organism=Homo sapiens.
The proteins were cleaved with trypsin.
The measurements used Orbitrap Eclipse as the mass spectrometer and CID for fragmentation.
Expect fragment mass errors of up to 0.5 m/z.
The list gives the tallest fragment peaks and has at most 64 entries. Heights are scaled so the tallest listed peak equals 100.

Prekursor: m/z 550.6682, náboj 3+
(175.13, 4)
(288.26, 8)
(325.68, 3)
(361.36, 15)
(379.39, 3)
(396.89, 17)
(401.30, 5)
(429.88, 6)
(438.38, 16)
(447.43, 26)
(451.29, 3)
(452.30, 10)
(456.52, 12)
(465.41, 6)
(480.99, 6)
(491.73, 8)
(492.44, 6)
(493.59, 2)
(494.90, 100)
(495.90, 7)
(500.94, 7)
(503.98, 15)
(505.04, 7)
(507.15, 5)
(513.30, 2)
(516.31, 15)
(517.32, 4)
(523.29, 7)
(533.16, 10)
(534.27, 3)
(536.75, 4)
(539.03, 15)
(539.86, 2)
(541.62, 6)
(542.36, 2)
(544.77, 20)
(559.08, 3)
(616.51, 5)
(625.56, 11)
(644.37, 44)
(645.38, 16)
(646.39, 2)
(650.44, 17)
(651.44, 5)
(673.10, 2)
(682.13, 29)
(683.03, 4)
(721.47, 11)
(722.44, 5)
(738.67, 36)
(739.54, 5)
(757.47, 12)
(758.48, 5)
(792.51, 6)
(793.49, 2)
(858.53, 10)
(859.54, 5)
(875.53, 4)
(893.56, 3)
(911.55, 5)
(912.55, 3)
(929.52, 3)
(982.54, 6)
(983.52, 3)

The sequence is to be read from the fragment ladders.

Precursor (3+) at m/z 550.6682: neutral mass 1648.983 Da.

y ladder (C-terminus first), start = water + proton (19.018):
y1 175.13: +156.11 = R
y2 288.26: +113.13 = L/I
y3 401.30: +113.04 = L/I
y4 516.31: +115.01 = D
y5 644.37: +128.06 = Q
y6 757.47: +113.10 = L/I
y7 858.53: +101.06 = T
y8 929.52: +70.99 = A
From: last y ion; to: whole peptide (MH+); difference: 720.47 = an unread stretch

b ladder, starting at 1.007 for a proton, read from the N-terminus:
b1 452.30: +451.29 = F with the terminal +304.21
b3 650.44: +198.14 = a gap that could be P + T, or V + V
b4 721.47: +71.03 = A
b5 792.51: +71.04 = A
b6 893.56: +101.05 = T

These steps get as far as [TMTpro]-F<gap 198.14>AATLQDLLR, leaving the gaps open. I and L are not distinguished.

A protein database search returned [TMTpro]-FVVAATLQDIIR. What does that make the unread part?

198.14 Da is VV, whose residues add up to 198.137.
Total: 1648.984 Da calculated, 1648.983 Da from the precursor.

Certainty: almost certain, 99%
Assigned peaks: y1 at 175.13, y2 at 288.26, y3 at 401.30, y4 at 516.31, y5 at 644.37, y6 at 757.47, y6^2 at 379.39, y7 at 858.53, y7^2 at 429.88, y8 at 929.52, y8^2 at 465.41, y9^2 at 500.94, b1 at 452.30, b3 at 650.44, b4 at 721.47, b4^2 at 361.36, b5 at 792.51, b5^2 at 396.89, b6 at 893.56, b6^2 at 447.43, b7^2 at 503.98, b9^2 at 625.56, b10^2 at 682.13, b11^2 at 738.67, y8-H2O at 911.55, y8-H2O^2 at 456.52, y9-H2O at 982.54, b6-H2O at 875.53, b6-H2O^2 at 438.38, b7-H2O^2 at 494.90, a2 at 523.29, precursor-H2O^3 at 544.77, y4 M+1 at 517.32, y5 M+1 at 645.38, b3 M+1 at 651.44, b4 M+1 at 722.44, y6 M+1 at 758.48, b5 M+1 at 793.49, y7 M+1 at 859.54